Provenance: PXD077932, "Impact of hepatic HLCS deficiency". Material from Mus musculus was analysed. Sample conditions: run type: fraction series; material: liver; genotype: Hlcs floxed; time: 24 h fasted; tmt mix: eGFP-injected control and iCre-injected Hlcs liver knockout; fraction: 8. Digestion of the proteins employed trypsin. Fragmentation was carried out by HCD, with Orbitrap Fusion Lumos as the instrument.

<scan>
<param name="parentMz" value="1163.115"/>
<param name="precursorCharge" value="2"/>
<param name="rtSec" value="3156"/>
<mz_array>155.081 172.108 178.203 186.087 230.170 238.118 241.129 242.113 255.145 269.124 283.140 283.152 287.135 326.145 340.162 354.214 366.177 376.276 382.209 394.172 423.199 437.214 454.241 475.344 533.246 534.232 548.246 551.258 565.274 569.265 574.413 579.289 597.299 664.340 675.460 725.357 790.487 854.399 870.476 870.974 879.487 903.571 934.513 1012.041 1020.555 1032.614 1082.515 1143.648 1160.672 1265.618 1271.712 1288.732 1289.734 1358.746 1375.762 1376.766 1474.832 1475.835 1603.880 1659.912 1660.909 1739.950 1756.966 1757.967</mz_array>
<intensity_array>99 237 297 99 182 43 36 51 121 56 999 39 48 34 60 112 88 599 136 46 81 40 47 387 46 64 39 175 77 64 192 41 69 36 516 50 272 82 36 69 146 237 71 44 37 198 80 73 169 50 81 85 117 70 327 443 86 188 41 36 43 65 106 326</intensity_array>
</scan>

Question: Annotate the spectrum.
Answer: 283.140 [internal PGQ] | 376.276 [y1] | 675.460 [y4] | 1376.766 [y10 isotope] | 475.344 [y2] | 1375.762 [y10] | 790.487 [y5] | 903.571 [y6] | 1032.614 [y7] | 574.413 [y3] | 230.170 [cleaved tag] | 551.258 [b7-H2O] | 1160.672 [y8] | 382.209 [internal PGQV] | 1289.734 [y9 isotope] | 1756.966 [y14] | 186.087 [b3] | 155.081 [internal PG] | 366.177 [b5-H2O] | 1474.832 [y11] | 1288.732 [y9] | 1271.712 [y9-NH3] | 423.199 [b6-H2O] | 565.274 [internal PGQPGQ] | 1143.648 [y8-NH3] | 1358.746 [y10-NH3] | 597.299 [internal PGQVSQ] | 870.974 [y14-NH3^2+ isotope] | 1739.950 [y14-NH3] | 569.265 [b7] | 340.162 [internal GQPG] | 269.124 [b4-H2O] | 287.135 [b4] | 1660.909 [y13 isotope] | 437.214 [internal PGQPG] | 870.476 [y14-NH3^2+] | 1659.912 [y13]

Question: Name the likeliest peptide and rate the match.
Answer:
#1 GAGTPGQPGQVSQQELDTVVK[+229.1629]	0.99